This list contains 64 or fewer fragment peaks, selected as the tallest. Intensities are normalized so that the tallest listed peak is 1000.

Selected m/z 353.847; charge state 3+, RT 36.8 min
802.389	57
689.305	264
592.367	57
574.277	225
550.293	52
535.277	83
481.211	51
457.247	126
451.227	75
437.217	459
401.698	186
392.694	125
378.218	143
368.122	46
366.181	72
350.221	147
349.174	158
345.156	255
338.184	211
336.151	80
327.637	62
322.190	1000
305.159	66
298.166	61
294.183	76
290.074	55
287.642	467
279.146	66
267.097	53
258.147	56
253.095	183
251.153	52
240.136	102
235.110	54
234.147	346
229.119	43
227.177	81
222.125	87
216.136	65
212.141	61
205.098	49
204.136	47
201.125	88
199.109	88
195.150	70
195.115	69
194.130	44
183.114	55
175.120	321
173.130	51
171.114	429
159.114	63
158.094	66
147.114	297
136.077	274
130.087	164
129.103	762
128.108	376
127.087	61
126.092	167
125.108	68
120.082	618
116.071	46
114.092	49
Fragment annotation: 175.120 = y1 +R | 322.190 = y2 +F | 437.217 = y3 +D | 574.277 = y4 +H | 287.642 = y4++ | 689.305 = y5 +D | 345.156 = y5++ | 802.389 = y6 +L | 401.698 = y6++ | 258.147 = b2 +(ac)-SK | 158.094 = y1-NH3 | 305.159 = y2-NH3 | 336.151 = y5-H2O++ | 392.694 = y6-H2O++ | 240.136 = b2-H2O | 201.125 = int LD-CO | 229.119 = int LD | 253.095 = int DH | 366.181 = int LDH | 368.122 = int DHD | 481.211 = int LDHD | 120.082 = immonium F
Likeliest peptide: (ac)-SKLDHDFR (leaning, 75%); SK(ac)LDHDFR (doubtful, 10%); other (doubtful, 15%)
The site of the modification is ambiguous.
Observed mass: 1058.519 Da

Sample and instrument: The biological source of the sample is Bombyx mori. The sample: material: whole animal; time: egg, freshly laid (white); stage: egg. Protein cleavage by trypsin. Fragmentation: HCD; instrument: Orbitrap Exploris 480.